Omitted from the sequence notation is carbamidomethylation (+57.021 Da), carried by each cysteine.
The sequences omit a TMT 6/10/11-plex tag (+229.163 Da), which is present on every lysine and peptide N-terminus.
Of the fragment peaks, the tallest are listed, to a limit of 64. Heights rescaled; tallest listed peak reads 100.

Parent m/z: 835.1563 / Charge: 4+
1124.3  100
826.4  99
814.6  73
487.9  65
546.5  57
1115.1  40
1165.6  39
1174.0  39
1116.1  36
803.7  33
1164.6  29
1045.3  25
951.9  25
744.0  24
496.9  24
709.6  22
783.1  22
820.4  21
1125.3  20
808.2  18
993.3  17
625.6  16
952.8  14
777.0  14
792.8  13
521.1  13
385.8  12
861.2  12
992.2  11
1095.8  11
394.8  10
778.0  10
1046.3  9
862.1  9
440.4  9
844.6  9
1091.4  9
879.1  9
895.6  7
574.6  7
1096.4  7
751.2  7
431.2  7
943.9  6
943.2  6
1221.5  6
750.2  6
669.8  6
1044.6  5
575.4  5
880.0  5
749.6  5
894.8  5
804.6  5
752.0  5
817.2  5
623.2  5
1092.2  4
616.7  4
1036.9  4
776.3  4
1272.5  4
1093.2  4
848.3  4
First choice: QYPCTLVGTWNTWYGEQDQAVHLWR
Estimated probability: 99%
PTMs: only the fixed ones
Formula: C150[13C]4H218N39[15N]O42S
Theoretical neutral mass: 3336.5978 Da
Precursor error: -0.5 ppm
Matched intensity: 38%
Cleavages seen: 11 of 24
Protein match: Protein NipSnap homolog 2 (Nipsnap2, O55126)
Species: Mus musculus
Assigned peaks:
y11++ 669.8
y12++ 751.2
y13++ 844.6
y14++ 894.8
y15++ 951.9
y16++ 1045.3
y17++ 1095.8
y18++ 1124.3
y19++ 1174.0
y19+++ 783.1
y20+++ 820.4
b2+ 521.1
b5++ 440.4
b6++ 496.9
b7++ 546.5
y18-H2O++ 1115.1
y19-H2O++ 1164.6

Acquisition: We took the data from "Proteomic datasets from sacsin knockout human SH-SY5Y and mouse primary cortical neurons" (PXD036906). Sample origin: Mus musculus. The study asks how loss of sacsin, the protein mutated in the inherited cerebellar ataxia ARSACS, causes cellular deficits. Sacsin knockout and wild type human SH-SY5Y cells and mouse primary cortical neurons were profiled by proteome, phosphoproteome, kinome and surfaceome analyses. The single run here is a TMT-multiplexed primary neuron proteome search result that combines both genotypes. Proteins were cut into peptides with trypsin. Fragmented using CID. Fragment m/z values are accurate only to about 0.5.